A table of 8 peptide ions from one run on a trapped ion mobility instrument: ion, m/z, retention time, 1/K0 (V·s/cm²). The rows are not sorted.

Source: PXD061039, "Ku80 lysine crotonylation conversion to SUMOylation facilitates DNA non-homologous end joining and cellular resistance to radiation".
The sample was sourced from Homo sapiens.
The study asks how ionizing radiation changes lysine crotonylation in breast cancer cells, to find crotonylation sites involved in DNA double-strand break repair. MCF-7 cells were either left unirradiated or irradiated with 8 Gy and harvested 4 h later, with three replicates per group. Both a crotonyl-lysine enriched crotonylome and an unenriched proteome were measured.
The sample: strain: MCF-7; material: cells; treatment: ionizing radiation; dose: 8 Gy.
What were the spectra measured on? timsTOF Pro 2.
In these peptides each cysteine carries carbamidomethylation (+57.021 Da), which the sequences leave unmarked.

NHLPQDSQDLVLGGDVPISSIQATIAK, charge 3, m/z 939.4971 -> 1/K0 1.051, RT 65.7 min
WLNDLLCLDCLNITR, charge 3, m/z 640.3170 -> 1/K0 0.909, RT 82.1 min
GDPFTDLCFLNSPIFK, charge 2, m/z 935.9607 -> 1/K0 1.138, RT 83.7 min
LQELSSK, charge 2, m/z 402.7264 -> 1/K0 0.775, RT 2.6 min
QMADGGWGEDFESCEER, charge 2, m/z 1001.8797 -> 1/K0 1.123, RT 36.8 min
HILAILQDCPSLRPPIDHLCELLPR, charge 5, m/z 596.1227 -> 1/K0 0.936, RT 76.4 min
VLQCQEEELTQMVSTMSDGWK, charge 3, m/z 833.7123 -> 1/K0 1.068, RT 77.7 min
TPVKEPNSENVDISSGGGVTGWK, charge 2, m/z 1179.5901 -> 1/K0 1.274, RT 30.4 min